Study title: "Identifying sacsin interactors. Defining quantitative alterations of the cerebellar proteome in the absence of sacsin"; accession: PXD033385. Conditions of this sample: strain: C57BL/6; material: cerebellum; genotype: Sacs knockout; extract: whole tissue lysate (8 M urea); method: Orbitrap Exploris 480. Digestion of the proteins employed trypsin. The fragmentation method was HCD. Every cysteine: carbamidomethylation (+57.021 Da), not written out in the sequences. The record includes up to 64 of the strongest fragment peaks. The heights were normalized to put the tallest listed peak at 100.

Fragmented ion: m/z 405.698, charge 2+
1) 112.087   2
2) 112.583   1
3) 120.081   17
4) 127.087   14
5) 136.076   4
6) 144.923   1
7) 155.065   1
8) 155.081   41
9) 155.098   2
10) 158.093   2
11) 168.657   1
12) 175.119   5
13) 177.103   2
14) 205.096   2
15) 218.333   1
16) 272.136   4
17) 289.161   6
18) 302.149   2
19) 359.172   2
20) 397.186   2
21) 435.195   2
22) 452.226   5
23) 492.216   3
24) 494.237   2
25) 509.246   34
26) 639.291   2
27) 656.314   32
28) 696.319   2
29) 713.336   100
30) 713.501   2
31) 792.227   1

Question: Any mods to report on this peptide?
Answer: No, there is none to report.

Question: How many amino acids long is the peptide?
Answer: Length: 8 residues.

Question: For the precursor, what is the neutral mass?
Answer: 809.381 Da, where the mass equals 2 times (m/z − 1.00728).

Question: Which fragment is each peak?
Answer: y1 +R = 175.119, y3 +GG = 289.161, y4 +Y = 452.226, y5 +G = 509.246, y6 +F = 656.314, y7 +G = 713.336, b2 +PG = 155.081, b3 +F = 302.149, b4 +G = 359.172, y1-NH3 = 158.093, y3-NH3 = 272.136, y4-NH3 = 435.195, y5-NH3 = 492.216, y6-NH3 = 639.291, a2 = 127.087, prec-NH3++ = 397.186, int GF-CO = 177.103, int GF = 205.096, imm(R-NH3) = 112.087, imm(F) = 120.081, imm(Y) = 136.076

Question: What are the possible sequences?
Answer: PGFGYGGR - 0.99

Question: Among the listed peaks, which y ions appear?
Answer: y1, y3, y4, y5, y6 and y7.

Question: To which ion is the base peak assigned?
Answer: m/z 713.336 is labelled y7, which refers to the last 7 residues (GFGYGGR), charge 1+.